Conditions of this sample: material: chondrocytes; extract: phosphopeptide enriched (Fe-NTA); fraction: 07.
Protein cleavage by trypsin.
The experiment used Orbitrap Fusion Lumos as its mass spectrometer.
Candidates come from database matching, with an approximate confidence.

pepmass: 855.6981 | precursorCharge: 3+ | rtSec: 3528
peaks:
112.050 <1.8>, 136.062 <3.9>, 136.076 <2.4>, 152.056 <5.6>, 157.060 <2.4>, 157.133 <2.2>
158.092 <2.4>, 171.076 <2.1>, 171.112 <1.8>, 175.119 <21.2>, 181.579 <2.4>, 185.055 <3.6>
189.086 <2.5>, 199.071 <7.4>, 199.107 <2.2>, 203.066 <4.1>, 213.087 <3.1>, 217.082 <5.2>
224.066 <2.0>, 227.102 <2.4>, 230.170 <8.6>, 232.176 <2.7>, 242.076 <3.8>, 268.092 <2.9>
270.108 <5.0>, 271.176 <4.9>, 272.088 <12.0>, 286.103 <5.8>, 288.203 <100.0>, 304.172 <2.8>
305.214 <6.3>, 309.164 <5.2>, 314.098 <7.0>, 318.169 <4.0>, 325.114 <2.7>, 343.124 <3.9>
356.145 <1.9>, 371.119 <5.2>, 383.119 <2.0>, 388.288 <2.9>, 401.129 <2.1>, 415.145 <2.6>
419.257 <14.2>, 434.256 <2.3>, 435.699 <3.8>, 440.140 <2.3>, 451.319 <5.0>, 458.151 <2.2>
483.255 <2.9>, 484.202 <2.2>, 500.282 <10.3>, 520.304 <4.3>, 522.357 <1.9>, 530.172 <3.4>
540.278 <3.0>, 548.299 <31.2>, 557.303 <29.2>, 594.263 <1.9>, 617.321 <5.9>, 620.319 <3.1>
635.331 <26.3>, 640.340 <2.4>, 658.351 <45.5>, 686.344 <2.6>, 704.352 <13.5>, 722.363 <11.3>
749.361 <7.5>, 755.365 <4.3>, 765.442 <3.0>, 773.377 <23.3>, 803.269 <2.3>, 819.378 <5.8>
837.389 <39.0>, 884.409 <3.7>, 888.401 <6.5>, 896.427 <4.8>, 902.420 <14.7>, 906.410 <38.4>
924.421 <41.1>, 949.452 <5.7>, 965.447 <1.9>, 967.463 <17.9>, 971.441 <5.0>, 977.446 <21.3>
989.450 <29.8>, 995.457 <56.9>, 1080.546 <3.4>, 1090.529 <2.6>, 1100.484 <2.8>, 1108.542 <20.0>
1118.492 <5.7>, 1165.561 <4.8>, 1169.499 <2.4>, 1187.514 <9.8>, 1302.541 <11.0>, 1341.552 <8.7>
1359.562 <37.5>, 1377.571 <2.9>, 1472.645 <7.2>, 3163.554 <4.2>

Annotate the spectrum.
y1-NH3 158.092
internal LG 171.112
y1 175.119
internal SD-H2O 185.055
internal ES-CO 189.086
internal ES-H2O 199.071
internal SD 203.066
internal PD 213.087
internal ES 217.082
internal GPD 270.108
y2-NH3 271.176
y2 288.203
tag ion 305.214
b1 419.257
y4-NH3 483.255
y4 500.282
a2 520.304
y5-NH3 540.278
b2 548.299
y5 557.303
y11-H3PO4²⁺ 594.263
b3-H2O 617.321
b3 635.331
y6-H2O 640.340
y6 658.351
b4-H2O 704.352
b4 722.363
y7-H2O 755.365
y7 773.377
b5-H2O 819.378
b5 837.389
y8-H2O 884.409
a6 896.427
y8 902.420
b6-H2O 906.410
b6 924.421
a7 967.463
y9-H2O 971.441
b7-H2O 977.446
y9 989.450
b7 995.457
a8 1080.546
b8-H2O 1090.529
y10-H2O 1100.484
b8 1108.542
y10 1118.492
b9 1165.561
y11-H3PO4 1187.514
y12-H3PO4 1302.541
y13-H3PO4 1359.562
y14-H3PO4 1472.645

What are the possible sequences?
[+304.2071]-NESSDSALGDS[+79.9663]ESEDTGPDIR
Est. probability: 0.99

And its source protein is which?
Folliculin-interacting protein 1 (Fnip1, Q68FD7), residues 935 to 955.

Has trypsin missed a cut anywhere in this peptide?
Missed sites: 0.